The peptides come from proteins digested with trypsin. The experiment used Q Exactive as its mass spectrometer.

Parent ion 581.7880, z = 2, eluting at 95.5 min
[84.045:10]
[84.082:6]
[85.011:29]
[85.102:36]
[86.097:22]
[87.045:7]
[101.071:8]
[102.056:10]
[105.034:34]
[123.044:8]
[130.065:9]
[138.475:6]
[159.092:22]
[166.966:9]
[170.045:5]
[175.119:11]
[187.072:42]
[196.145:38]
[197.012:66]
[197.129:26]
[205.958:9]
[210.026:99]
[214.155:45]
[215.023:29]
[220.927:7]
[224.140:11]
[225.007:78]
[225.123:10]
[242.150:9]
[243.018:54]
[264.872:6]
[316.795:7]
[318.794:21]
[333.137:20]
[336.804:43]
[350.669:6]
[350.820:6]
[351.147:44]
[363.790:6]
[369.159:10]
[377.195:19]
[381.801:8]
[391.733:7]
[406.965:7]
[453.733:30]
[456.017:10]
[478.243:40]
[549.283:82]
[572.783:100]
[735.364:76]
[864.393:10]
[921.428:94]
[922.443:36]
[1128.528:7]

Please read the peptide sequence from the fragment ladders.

Precursor neutral mass is 1161.561 Da (m/z 581.7880, charge state 2+).

y fragments, read from the C-terminus, starting with one water and one proton (19.018):
y1 175.119: +156.101 = R
y3 377.195: +202.076 = possibly A + M, or D + S, or T + T
y4 478.243: +101.048 = T
y5 549.283: +71.040 = A
y6 735.364: +186.081 = W
y7 864.393: +129.029 = E
y8 921.428: +57.035 = G
From the last y ion up to MH+: 241.14 = possibly L/I + Q

These steps get as far as [gap 241.14]GEWAT[gap 202.076]R, leaving the gaps open.

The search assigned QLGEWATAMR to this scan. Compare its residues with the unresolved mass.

QL weighs 241.143, for the gap of 241.14.
AM weighs 202.078, for the gap of 202.076.
Its calculated mass is 1161.560 Da, and the precursor gives 1161.561.

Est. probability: 0.99
Matched peaks: 572.783 (precursor-H2O 2+), 921.428 (y8), 549.283 (y5), 735.364 (y6), 214.155 (a2), 478.243 (y4), 86.097 (L/I immonium), 159.092 (W immonium), 377.195 (y3), 175.119 (y1), 224.140 (b2-H2O), 84.045 (E-H2O immonium), 225.123 (b2-NH3), 864.393 (y7), 102.056 (E immonium), 242.150 (b2), 101.071 (a1)